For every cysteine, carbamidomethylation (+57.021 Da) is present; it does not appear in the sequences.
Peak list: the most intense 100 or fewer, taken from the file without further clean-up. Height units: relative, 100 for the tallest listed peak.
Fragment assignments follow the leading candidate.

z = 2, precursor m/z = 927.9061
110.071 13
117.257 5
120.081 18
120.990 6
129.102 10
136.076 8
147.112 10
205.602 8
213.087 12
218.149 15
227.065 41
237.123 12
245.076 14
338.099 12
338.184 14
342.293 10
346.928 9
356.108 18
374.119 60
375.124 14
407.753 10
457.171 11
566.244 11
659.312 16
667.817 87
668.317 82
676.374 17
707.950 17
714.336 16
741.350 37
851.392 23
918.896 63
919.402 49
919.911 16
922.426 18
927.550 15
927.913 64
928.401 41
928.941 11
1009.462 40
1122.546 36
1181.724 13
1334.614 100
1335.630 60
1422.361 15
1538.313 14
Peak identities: 1334.614 -> y12; 667.817 -> y12²⁺; 668.317 -> y12²⁺ 13C; 918.896 -> parent-H2O²⁺; 374.119 -> b3; 919.402 -> parent-H2O²⁺ 13C; 227.065 -> b2-H2O; 1009.462 -> y9; 741.350 -> y13²⁺; 1122.546 -> y10; 851.392 -> y7; 356.108 -> b3-H2O; 120.081 -> imm(F); 922.426 -> y8; 714.336 -> y6; 919.911 -> parent-H2O²⁺ 13C2; 218.149 -> y2; 245.076 -> b2; 375.124 -> b3 13C; 110.071 -> imm(H); 213.087 -> internal PD; 129.102 -> y1-H2O; 147.112 -> y1
Assignment: EDEFPDLSAHNNHMAK (high, 99%)
Modifications: none
Calculated mass: 1853.8003 Da
Matched intensity: 67%
Source protein: Creatine kinase B-type (CKB, P12277)
Position in protein: 17-32
Precursor neutral mass: 1853.798 Da
Order not shown by the fragments: E1-D2, P5-D6, N11-M14

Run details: Material from Homo sapiens was analysed. Tandem mass spectra were obtained by HCD.